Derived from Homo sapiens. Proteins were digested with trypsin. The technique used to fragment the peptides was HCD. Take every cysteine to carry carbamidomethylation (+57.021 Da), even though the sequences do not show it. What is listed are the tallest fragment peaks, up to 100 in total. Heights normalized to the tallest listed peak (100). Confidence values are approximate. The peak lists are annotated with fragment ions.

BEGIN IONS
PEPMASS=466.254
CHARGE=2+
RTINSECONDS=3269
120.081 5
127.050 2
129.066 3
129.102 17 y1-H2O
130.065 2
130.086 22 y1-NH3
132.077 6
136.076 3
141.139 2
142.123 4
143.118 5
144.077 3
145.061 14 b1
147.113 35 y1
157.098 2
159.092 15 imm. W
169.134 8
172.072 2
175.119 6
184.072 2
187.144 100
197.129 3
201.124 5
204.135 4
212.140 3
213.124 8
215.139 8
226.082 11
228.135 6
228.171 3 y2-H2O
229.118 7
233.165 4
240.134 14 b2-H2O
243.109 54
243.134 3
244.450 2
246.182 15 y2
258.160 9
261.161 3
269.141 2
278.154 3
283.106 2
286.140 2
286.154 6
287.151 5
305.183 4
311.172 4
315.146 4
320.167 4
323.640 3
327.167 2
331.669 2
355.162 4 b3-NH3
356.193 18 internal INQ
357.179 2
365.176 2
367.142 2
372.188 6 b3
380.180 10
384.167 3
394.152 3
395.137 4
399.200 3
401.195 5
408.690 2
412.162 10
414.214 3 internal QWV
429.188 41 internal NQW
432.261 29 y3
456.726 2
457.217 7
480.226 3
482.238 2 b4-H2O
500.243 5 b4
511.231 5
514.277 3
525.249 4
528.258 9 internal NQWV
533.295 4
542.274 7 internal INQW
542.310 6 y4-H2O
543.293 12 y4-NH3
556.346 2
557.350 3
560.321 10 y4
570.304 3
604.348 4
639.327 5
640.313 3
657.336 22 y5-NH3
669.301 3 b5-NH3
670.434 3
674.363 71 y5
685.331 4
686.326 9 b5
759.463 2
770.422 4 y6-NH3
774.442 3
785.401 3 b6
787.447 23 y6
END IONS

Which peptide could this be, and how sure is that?
[Carbamyl]-TINQWVK [99%]